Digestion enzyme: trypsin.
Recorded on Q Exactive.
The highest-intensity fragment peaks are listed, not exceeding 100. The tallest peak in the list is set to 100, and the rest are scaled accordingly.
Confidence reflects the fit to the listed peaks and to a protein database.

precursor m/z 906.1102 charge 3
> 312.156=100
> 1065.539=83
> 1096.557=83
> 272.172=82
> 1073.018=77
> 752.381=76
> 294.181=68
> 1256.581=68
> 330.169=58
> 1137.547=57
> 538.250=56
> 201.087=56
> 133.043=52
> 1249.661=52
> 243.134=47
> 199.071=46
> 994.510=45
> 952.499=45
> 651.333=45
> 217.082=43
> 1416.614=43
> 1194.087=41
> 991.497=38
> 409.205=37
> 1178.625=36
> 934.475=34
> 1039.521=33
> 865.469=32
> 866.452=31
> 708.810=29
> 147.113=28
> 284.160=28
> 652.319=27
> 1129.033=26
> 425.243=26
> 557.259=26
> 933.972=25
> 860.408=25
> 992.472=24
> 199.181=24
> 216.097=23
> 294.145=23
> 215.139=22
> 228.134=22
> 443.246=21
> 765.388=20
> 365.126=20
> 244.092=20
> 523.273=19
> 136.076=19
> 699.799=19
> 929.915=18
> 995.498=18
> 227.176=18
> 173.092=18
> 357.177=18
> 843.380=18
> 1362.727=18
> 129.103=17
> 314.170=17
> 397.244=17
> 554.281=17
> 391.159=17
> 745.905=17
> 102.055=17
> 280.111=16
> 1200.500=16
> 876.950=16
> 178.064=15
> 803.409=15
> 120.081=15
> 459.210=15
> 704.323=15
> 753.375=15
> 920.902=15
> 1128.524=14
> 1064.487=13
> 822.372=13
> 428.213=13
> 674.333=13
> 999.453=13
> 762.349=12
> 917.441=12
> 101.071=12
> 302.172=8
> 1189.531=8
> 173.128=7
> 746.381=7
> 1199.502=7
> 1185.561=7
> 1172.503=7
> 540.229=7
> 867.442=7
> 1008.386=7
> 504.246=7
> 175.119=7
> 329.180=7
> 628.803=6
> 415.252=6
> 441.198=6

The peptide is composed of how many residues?
23 residues in total.

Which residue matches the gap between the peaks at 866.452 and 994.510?
The gap equals 128.058 and corresponds to glutamine (Q), which has a residue mass of 128.059.

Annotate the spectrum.
175.119 [y1 +R]; 272.172 [y2 +P]; 523.273 [y4 +NH]; 652.319 [y5 +E]; 765.388 [y6 +L]; 866.452 [y7 +T]; 994.510 [y8 +Q]; 1065.539 [y9 +A]; 1178.625 [y10 +L]; 1249.661 [y11 +A]; 1362.727 [y12 +L]; 745.905 [y13^2 +Q]; 803.409 [y14^2 +D]; 876.950 [y15^2 +F]; 933.972 [y16^2 +N]; 991.497 [y17^2 +D]; 1073.018 [y18^2 +Y]; 1137.547 [y19^2 +E]; 1194.087 [y20^2 +L]; 217.082 [b2 +ES]; 330.169 [b3 +I]; 443.246 [b4 +L]; 1128.524 [y19-H2O^2]; 1129.033 [y19-NH3^2]; 1185.561 [y20-NH3^2]; 199.071 [b2-H2O]; 312.156 [b3-H2O]; 425.243 [b4-H2O]; 554.281 [b5-H2O]; 102.055 [a1]; 302.172 [a3]; 415.252 [a4]; 199.181 [internal IL-CO]; 215.139 [internal TL]; 216.097 [internal DQ-CO]; 227.176 [internal IL]; 243.134 [internal LE]; 244.092 [internal DQ]; 357.177 [internal DQL]; 391.159 [internal FDQ]; 428.213 [internal DQLA]; 504.246 [internal FDQL]; 101.071 [immonium Q]; 120.081 [immonium F]; 136.076 [immonium Y]; 934.475 [y16^2 13C]

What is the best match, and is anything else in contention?
ESILEYDNFDQLALAQTLENHPR
Probability: 0.99

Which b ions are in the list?
b2, b3 and b4.

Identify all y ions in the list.
y1, y2, y4, y5, y6, y7, y8, y9, y10, y11, y12, y13, y14, y15, y16, y17, y18, y19 and y20.